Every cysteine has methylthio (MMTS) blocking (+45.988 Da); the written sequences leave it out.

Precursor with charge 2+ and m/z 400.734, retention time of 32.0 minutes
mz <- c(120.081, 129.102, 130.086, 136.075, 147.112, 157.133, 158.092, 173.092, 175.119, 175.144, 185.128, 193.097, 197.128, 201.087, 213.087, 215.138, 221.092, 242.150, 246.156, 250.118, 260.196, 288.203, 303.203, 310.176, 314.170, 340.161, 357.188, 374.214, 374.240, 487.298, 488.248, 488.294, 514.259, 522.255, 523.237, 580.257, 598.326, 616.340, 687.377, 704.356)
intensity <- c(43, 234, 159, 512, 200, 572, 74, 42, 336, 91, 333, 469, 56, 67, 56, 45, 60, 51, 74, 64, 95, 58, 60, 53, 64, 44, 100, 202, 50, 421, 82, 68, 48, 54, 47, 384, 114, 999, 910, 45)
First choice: LAEIQAR 0.99
Calculated mass: 799.4552 Da; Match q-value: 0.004
Peak assignments: 157.133 (a(2)), 158.092 (y(1)-NH3), 173.092 (AE-CO internal), 175.119 (y(1)), 185.128 (b(2)), 201.087 (AE internal), 242.150 (IQ internal), 246.156 (y(2)), 314.170 (b(3)), 357.188 (y(3)-NH3), 374.214 (y(3)), 487.298 (y(4)), 598.326 (y(5)-H2O), 616.340 (y(5)), 687.377 (y(6))

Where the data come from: Sample origin: Marchantia polymorpha. Proteolysis was carried out with trypsin. Fragmentation by HCD; spectra measured on Orbitrap Exploris 480.